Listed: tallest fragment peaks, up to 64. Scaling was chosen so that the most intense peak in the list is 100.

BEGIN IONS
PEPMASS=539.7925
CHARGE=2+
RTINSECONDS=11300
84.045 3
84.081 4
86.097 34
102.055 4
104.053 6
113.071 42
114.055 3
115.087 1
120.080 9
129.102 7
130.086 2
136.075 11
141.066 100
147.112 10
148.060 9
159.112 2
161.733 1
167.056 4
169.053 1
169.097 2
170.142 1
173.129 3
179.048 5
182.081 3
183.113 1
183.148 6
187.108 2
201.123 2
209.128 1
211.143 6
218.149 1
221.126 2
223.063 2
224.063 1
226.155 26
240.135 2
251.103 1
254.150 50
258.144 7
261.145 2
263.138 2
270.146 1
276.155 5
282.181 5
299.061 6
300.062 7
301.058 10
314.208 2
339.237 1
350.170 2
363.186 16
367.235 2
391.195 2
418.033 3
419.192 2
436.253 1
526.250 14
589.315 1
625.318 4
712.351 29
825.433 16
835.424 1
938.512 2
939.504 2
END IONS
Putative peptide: (carb)-PLISVYSEK
Certainty: 99%
Molecular formula: C49H79N11O16; Mass error: -0.2 ppm; Share of listed intensity explained: 79%; Cleavages seen: 8 of 8; Protein: Large ribosomal subunit protein uL4 (RPL4, P36578); Residues: 6-14; Organism: Homo sapiens; Measured neutral mass: 1077.570 Da
Peaks accounted for: 84.045 (imm. E-H2O) | 84.081 (imm. K-NH3) | 86.097 (imm. L/I) | 102.055 (imm. E) | 113.071 (a1) | 129.102 (y1-H2O) | 130.086 (y1-NH3) | 136.075 (imm. Y) | 141.066 (b1) | 147.112 (y1) | 159.112 (internal SV-CO) | 169.097 (internal SV-H2O) | 173.129 (internal IS-CO) | 183.113 (internal IS-H2O) | 187.108 (internal SV) | 201.123 (internal IS) | 226.155 (a2) | 251.103 (internal YS) | 254.150 (b2) | 258.144 (y2-H2O) | 263.138 (internal VY) | 276.155 (y2) | 314.208 (internal LIS) | 339.237 (a3) | 350.170 (internal SVY) | 363.186 (y3) | 367.235 (b3) | 436.253 (b4-H2O) | 526.250 (y4) | 625.318 (y5) | 712.351 (y6) | 825.433 (y7) | 938.512 (y8)

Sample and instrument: Source species: Homo sapiens. Recorded for this sample: material: eutopic endometrial stromal cells; method: SILAC spike-in standard, Q Exactive LC-MS/MS. Digestion protease: trypsin. Peptides were fragmented with HCD.